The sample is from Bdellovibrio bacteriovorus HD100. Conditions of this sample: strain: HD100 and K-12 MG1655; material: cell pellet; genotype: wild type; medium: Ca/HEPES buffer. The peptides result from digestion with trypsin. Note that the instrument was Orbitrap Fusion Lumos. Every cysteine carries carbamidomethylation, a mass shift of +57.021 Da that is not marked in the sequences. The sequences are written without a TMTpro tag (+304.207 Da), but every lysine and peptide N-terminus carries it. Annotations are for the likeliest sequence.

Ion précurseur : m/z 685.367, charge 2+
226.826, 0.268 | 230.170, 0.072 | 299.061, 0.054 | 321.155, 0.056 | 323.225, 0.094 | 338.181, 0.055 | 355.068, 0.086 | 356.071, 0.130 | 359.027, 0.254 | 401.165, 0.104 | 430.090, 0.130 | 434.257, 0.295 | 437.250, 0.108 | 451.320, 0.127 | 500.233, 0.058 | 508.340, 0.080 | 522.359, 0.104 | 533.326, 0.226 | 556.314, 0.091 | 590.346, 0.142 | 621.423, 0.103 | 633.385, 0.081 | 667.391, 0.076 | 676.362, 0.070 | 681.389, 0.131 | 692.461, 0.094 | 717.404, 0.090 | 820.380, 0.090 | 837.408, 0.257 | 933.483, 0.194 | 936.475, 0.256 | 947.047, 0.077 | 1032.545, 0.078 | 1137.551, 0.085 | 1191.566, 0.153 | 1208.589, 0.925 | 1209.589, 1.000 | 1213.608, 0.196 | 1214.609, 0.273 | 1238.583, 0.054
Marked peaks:
mz,ion
338.181,y2
437.250,y3
837.408,y7
936.475,y8
434.257,b1
533.326,b2
717.404,b4
933.483,b6
1032.545,b7
321.155,y2-NH3
820.380,y7-NH3
676.362,prec-H2O++
401.165,int(PSSE)
500.233,int(PSSEV)
Possible sequences:
1. EVPSSEVYR (99%)
Chemical formula: C54[13C]7H97N13[15N]2O20; Share of listed intensity explained: 28%; Cleavages seen: 5 of 8; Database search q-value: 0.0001; Observed mass: 1368.719 Da